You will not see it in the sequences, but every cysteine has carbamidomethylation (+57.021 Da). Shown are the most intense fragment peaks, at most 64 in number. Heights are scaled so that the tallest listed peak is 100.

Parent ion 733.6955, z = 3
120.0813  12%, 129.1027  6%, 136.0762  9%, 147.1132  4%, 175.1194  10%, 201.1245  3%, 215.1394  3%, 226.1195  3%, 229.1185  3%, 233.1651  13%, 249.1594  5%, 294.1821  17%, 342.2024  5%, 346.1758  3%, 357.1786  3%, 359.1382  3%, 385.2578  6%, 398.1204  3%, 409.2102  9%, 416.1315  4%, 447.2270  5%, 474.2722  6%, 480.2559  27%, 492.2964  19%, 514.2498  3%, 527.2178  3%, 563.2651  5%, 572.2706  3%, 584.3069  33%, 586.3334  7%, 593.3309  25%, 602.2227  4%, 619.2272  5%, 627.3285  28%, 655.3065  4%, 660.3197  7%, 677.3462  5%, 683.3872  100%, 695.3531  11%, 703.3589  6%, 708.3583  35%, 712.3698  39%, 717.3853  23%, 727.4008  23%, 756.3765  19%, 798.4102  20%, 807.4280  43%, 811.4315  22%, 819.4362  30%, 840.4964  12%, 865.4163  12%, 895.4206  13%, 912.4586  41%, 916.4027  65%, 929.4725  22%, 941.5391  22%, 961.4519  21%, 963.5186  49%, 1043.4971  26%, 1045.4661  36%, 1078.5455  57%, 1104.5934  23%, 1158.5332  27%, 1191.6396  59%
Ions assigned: 147.1132 y1 +K; 294.1821 y2 +F; 409.2102 y3 +D; 593.3309 y5 +LA; 708.3583 y6 +D; 807.4280 y7 +V; 963.5186 y9 +GV; 1078.5455 y10 +D; 1043.4971 y18^2; 129.1027 y1-18; 961.4519 y17-17^2; 233.1651 a2; 447.2270 int. LADF; 120.0813 Imm-F
Proposed sequence: LFQEM[Oxidation]DVNKDGVVDLADFK
Match probability: 99%
Modified residues: oxidation on M5; Monoisotopic mass: 2198.0565 Da; Matched intensity: 28%; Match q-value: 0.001; Protein match: Protein kinase (BN1205_074530, B6KBI1); Location: 227-245; Species: Toxoplasma gondii; Residues the ladder does not order: F2-K9, G11-V12, L15-A16

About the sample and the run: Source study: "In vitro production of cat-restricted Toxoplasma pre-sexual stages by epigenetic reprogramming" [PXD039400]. Species listed for the study: Homo sapiens and Toxoplasma gondii RH. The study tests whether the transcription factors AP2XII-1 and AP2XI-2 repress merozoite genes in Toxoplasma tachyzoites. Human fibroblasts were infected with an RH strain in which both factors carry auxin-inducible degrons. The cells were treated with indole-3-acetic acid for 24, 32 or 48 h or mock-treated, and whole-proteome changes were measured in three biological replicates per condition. Sample conditions: strain: RH AP2XII-1 mAID / AP2XI-2 mAID; material: infected human foreskin fibroblast cells; genotype: AP2XII-1 and AP2XI-2 conditional double knockdown (auxin-inducible degron); treatment: indole-3-acetic acid (AP2 depletion); time: 48 h; medium: DMEM with 10% fetal bovine serum. The proteins had been digested by trypsin. The instrument was Q Exactive HF.